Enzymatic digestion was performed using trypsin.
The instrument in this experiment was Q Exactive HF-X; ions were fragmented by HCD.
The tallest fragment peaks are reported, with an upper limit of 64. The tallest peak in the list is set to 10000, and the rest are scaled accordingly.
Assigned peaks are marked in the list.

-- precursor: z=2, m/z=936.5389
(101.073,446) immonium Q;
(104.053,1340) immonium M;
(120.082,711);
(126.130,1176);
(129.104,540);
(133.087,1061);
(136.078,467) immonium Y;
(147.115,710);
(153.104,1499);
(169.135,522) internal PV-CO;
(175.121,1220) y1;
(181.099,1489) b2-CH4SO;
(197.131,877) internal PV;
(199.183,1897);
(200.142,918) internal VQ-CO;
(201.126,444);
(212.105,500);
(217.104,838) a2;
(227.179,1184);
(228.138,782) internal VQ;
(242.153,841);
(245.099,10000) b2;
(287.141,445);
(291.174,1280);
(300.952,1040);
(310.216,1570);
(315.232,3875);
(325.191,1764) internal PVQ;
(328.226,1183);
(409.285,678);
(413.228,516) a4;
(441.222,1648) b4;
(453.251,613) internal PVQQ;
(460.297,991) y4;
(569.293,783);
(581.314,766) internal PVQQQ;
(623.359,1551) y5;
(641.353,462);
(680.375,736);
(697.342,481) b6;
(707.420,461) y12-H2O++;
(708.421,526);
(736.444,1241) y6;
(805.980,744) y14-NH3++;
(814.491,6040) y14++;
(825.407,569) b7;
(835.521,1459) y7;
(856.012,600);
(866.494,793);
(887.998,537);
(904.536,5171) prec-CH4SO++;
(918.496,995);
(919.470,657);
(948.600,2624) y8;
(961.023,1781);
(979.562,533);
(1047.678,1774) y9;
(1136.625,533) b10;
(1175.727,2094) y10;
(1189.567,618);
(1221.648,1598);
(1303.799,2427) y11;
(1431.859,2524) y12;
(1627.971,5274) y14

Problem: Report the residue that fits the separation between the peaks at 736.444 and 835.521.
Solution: That is a gap of 99.077, so it matches valine (V) (residue mass 99.068).

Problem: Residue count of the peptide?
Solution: Residue count: 16.

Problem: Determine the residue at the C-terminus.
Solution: The residue is arginine (R).

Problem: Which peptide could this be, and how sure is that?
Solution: PM[+15.9949]PVQQQVIVLYALTR, very high

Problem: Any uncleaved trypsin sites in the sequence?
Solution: Missed cleavages: none.

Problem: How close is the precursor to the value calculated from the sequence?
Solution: The error is +15.7 ppm, given a calculated m/z of 936.5242.

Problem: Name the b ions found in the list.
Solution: b2, b4, b6, b7 and b10.

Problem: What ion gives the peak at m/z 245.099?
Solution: The peak at m/z 245.099 comes from b2, that is, the first 2 residues (PM), charge 1+.